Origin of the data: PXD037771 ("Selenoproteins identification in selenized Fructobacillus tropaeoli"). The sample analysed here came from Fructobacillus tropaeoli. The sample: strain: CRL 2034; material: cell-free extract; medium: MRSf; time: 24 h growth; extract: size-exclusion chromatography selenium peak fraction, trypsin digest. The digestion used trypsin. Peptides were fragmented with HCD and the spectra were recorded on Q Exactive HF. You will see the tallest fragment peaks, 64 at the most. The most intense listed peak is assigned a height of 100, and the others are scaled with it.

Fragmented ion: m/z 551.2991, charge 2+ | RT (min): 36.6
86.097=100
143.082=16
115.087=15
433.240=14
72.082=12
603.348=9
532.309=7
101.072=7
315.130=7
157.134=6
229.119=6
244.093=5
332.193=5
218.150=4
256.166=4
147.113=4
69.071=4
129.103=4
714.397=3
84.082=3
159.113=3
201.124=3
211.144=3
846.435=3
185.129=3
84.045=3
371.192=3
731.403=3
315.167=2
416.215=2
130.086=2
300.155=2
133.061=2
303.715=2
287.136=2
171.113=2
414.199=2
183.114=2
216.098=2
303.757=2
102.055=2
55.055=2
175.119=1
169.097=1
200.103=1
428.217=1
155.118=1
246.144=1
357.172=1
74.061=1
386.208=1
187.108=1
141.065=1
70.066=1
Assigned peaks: 72.082: imm V, 84.082: imm K-NH3, 86.097: imm L/I, 129.103: y1-H2O, 130.086: y1-NH3, 147.113: y1, 157.134: a2, 185.129: b2, 244.093: internal ADG, 256.166: b3, 300.155: internal LAD, 371.192: b4, 428.217: b5, 731.403: y7, 846.435: y8
Putative IDs:
1. ALADGKANVDK	0.98
Chemical formula: C46H80N14O17; Share of listed intensity explained: 52%; Bonds covered: 5 of 10; Organism: Fructobacillus tropaeoli; Neutral mass: 1100.584 Da